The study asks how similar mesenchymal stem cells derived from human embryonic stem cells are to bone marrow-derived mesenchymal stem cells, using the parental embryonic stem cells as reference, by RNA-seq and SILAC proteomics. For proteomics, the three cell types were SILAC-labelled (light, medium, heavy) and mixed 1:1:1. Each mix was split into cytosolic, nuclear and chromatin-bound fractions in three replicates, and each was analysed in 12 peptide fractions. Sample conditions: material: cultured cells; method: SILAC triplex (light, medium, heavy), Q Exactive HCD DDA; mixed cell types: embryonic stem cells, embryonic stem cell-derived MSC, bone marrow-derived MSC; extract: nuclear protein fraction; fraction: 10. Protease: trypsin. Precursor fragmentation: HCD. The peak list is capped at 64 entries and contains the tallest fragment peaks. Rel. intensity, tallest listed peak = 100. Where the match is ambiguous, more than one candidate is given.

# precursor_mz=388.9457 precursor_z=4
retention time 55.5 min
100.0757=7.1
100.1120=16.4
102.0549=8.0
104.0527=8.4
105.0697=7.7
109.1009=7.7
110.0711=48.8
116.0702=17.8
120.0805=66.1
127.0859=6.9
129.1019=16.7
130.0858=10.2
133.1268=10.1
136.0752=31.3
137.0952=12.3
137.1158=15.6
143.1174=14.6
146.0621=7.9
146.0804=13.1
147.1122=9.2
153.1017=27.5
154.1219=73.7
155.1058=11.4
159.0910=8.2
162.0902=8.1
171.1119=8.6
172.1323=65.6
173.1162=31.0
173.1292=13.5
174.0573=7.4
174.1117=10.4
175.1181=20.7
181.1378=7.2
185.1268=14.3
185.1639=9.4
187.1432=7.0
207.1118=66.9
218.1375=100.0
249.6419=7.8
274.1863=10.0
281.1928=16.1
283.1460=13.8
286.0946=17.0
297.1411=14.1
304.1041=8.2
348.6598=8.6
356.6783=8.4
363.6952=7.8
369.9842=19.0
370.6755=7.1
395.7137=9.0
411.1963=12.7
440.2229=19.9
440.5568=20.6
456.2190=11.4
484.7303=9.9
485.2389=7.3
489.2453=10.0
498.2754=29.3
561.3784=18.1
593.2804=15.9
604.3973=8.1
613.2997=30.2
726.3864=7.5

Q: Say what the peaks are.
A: y1 (175.1181) | y2 (274.1863) | y4 (498.2754) | y4(2+) (249.6419) | y5 (613.2997) | y6 (726.3864) | y6(2+) (363.6952) | y11(3+) (440.2229) | y12(3+) (489.2453) | a2 (207.1118) | internal-SRPD (456.2190) | imm H (110.0711) | imm F (120.0805) | y11(3+)+i (440.5568)

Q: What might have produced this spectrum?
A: SFSRPDHLN[Deamidated]SHVR, probability 99%

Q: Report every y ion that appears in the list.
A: y1, y2, y4, y5, y6, y11 and y12.

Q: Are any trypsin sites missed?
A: Count: 0.

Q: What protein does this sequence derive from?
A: Myc-associated zinc finger protein (MAZ, P56270), residues 345 to 357.

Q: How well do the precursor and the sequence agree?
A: We calculate m/z 388.9458, so the error is -0.3 ppm.